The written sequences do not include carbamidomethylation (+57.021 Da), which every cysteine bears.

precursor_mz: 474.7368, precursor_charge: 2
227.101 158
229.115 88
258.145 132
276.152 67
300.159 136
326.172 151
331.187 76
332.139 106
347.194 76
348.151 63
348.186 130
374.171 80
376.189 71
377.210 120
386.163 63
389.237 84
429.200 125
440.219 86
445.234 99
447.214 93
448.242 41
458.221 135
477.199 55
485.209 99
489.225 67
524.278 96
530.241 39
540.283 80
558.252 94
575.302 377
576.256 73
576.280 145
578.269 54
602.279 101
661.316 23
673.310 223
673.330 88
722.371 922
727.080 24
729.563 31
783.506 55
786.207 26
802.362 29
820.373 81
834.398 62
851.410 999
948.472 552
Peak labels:
- y_2, 276.152
- y_3, 347.194
- y_5, 575.302
- y_6, 722.371
- y_7, 851.410
- b_2, 227.101
- b_3, 374.171
- b_5, 602.279
- b_6, 673.310
- b_7, 802.362
- y_2-H2O, 258.145
- y_4-H2O, 458.221
- y_7-NH3, 834.398
- internal VEAE, 429.200
Top hit: PEFVEAEK 0.99
Error: -1.0 ppm
Share of listed intensity explained: 53%
Bond coverage: 6 of 7
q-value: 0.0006
Termini: one end was not made by the enzyme

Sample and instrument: The sample derives from Flavobacterium johnsoniae. Recorded for this sample: medium: CYE medium. The digest was prepared with trypsin. Analysis was carried out on timsTOF Pro.